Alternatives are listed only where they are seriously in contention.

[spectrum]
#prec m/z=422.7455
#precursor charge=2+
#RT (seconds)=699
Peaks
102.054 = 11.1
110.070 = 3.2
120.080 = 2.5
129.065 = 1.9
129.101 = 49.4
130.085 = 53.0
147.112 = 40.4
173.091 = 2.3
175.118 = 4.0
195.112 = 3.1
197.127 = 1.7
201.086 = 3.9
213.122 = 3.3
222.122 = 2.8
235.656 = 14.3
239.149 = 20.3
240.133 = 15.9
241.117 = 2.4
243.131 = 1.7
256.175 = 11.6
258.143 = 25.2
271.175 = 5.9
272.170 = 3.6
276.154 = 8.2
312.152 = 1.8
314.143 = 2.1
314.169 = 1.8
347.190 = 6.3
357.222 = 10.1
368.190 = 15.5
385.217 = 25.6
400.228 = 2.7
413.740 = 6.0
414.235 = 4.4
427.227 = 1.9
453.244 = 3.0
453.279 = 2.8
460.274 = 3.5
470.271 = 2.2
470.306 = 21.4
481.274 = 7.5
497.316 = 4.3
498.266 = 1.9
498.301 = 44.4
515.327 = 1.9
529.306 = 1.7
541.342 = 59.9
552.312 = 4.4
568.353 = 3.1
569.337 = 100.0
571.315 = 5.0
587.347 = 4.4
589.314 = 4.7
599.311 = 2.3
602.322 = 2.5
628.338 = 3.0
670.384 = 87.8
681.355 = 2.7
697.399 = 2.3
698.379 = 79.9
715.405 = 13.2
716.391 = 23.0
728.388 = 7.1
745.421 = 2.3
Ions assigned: 147.112 -> y1 | 276.154 -> y2 | 347.190 -> y3 | 460.274 -> y4 | 589.314 -> y5 | 745.421 -> y6 | 256.175 -> b2 | 385.217 -> b3 | 498.301 -> b4 | 569.337 -> b5 | 698.379 -> b6 | 129.101 -> y1-18 | 130.085 -> y1-17 | 258.143 -> y2-18 | 728.388 -> y6-17 | 239.149 -> b2-17 | 368.190 -> b3-17 | 481.274 -> b4-17 | 552.312 -> b5-17 | 681.355 -> b6-17 | 357.222 -> a3 | 470.306 -> a4 | 541.342 -> a5 | 670.384 -> a6 | 413.740 -> precursor-18^2+ | 414.235 -> precursor-17^2+ | 173.091 -> int AE-28 | 201.086 -> int AE | 243.131 -> int EL | 314.169 -> int ELA | 470.271 -> int RELA | 102.054 -> imm E
Ranking:
1. VRELAEK (very strong, 99%)
Modified residues: none
Formula: C36H65N11O12
Theoretical neutral mass: 843.4814 Da
Mass error: -5.9 ppm
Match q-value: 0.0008

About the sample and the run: Digestion protease: trypsin. Precursors were fragmented using HCD; instrument: Orbitrap Fusion Lumos.